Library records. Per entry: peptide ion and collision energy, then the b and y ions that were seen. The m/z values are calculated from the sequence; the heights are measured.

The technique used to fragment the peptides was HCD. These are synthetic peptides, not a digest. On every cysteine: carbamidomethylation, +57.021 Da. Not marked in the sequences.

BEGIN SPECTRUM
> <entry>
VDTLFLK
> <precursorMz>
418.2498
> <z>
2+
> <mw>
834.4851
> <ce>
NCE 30
m/z | RA | ion
147.113 | 58 | y1
215.103 | 29 | b2
260.197 | 37 | y2
316.150 | 2 | b3
407.265 | 43 | y3
520.349 | 10 | y4
621.397 | 59 | y5
736.424 | 100 | y6
END SPECTRUM

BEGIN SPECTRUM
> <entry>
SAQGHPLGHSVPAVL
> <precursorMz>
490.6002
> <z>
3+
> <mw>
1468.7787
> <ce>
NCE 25
m/z | RA | ion
132.102 | 45 | y1
159.076 | 2 | b2
231.170 | 5 | y2
287.135 | 1 | b3
399.260 | 2 | y4
443.220 | 2 | b9^2+
481.215 | 5 | b5
486.736 | 12 | b10^2+
536.270 | 39 | b11^2+
584.797 | 18 | b12^2+
620.315 | 100 | b13^2+
656.362 | 11 | y13^2+
669.849 | 25 | b14^2+
691.352 | 1 | b7
748.374 | 1 | b8
885.433 | 2 | b9
972.465 | 3 | b10
1071.533 | 24 | b11
END SPECTRUM

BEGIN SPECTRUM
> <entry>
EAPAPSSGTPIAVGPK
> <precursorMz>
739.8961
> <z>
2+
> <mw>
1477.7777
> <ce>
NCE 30
m/z | RA | ion
201.087 | 7 | b2
244.166 | 2 | y2
298.140 | 12 | b3
301.187 | 11 | y3
369.177 | 5 | b4
400.255 | 4 | y4
471.293 | 7 | y5
555.811 | 100 | y12^2+
591.330 | 10 | y13^2+
639.856 | 20 | y14^2+
675.375 | 2 | y15^2+
681.429 | 28 | y7
782.477 | 6 | y8
839.499 | 15 | y9
926.531 | 27 | y10
1013.563 | 23 | y11
1110.615 | 78 | y12
1181.652 | 9 | y13
1278.705 | 4 | y14
END SPECTRUM